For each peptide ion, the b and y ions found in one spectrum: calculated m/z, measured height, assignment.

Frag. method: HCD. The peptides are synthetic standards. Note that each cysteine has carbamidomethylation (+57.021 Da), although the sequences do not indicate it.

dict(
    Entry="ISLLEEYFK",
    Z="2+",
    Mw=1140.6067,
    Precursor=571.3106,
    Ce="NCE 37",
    peak_list={1028.530: (46, "y8"), 941.498: (26, "y7"), 828.414: (37, "y6"), 715.330: (37, "y5"), 586.287: (26, "y4"), 457.245: (44, "y3"), 314.207: (16, "b3"), 294.181: (100, "y2"), 201.123: (51, "b2"), 147.113: (49, "y1")}
)

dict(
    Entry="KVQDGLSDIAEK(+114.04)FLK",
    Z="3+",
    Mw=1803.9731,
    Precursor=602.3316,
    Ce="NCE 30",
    peak_list={1077.594: (6, "y8"), 1027.542: (5, "b10"), 962.567: (5, "y7"), 956.505: (18, "b9"), 849.483: (82, "y6"), 843.421: (100, "b8"), 789.412: (4, "y13 2+"), 778.446: (44, "y5"), 773.399: (5, "b13 2+"), 728.394: (7, "b7"), 649.403: (27, "y4"), 641.362: (15, "b6"), 528.278: (11, "b5"), 514.275: (5, "b10 2+"), 481.787: (5, "y7 2+"), 471.256: (13, "b4"), 425.245: (18, "y6 2+"), 422.214: (7, "b8 2+"), 407.265: (13, "y3"), 356.229: (7, "b3"), 260.197: (8, "y2"), 147.113: (27, "y1")}
)

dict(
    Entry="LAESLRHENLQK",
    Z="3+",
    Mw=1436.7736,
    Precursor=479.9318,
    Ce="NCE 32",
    peak_list={1050.533: (8, "b9"), 768.400: (3, "y6"), 662.852: (100, "y11 2+"), 646.341: (4, "b11 2+"), 631.341: (4, "y5"), 627.333: (67, "y10 2+"), 562.812: (20, "y9 2+"), 525.770: (21, "b9 2+"), 502.298: (6, "y4"), 388.255: (5, "y3"), 275.171: (7, "y2"), 185.128: (16, "b2"), 147.113: (23, "y1")}
)

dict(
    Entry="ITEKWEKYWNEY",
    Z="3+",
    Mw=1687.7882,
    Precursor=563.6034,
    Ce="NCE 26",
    peak_list={1217.526: (5, "y8"), 1078.557: (4, "b8"), 1031.447: (4, "y7"), 902.404: (3, "y6"), 788.359: (73, "y11 2+"), 787.398: (16, "b6"), 754.364: (54, "b11 2+"), 737.836: (18, "y10 2+"), 689.843: (22, "b10 2+"), 673.314: (10, "y9 2+"), 658.356: (5, "b5"), 632.822: (14, "b9 2+"), 472.277: (2, "b4"), 425.167: (3, "y3"), 344.182: (2, "b3"), 311.124: (6, "y2"), 215.139: (23, "b2"), 182.081: (100, "y1")}
)

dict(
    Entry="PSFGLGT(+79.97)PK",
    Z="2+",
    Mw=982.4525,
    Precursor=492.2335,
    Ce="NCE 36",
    peak_list={886.407: (30, "y8"), 799.375: (18, "y7"), 652.307: (27, "y6"), 595.285: (13, "y5"), 482.201: (8, "y4"), 389.182: (12, "b4"), 244.166: (100, "y2"), 185.092: (48, "b2"), 147.113: (55, "y1")}
)

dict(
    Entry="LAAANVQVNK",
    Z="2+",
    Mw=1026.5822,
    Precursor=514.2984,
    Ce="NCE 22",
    peak_list={914.505: (25, "y9"), 881.484: (2, "b9"), 843.468: (100, "y8"), 772.431: (32, "y7"), 767.441: (4, "b8"), 701.394: (32, "y6"), 668.373: (3, "b7"), 587.351: (12, "y5"), 540.314: (5, "b6"), 488.283: (18, "y4"), 457.756: (9, "y9 2+"), 441.246: (5, "b5"), 422.238: (26, "y8 2+"), 386.719: (1, "y7 2+"), 360.224: (11, "y3"), 351.201: (2, "y6 2+"), 327.203: (11, "b4"), 261.156: (14, "y2"), 256.166: (22, "b3"), 185.128: (66, "b2"), 147.113: (5, "y1")}
)

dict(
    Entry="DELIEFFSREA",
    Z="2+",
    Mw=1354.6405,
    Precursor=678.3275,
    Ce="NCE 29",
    peak_list={1137.557: (5, "b9"), 1111.578: (9, "y9"), 998.494: (39, "y8"), 885.410: (100, "y7"), 756.367: (51, "y6"), 747.356: (2, "b6"), 609.299: (30, "y5"), 600.288: (6, "b5"), 556.293: (1, "y9 2+"), 499.751: (1, "y8 2+"), 471.245: (16, "b4"), 462.231: (21, "y4"), 375.199: (7, "y3"), 358.161: (96, "b3"), 245.077: (96, "b2"), 219.098: (2, "y2")}
)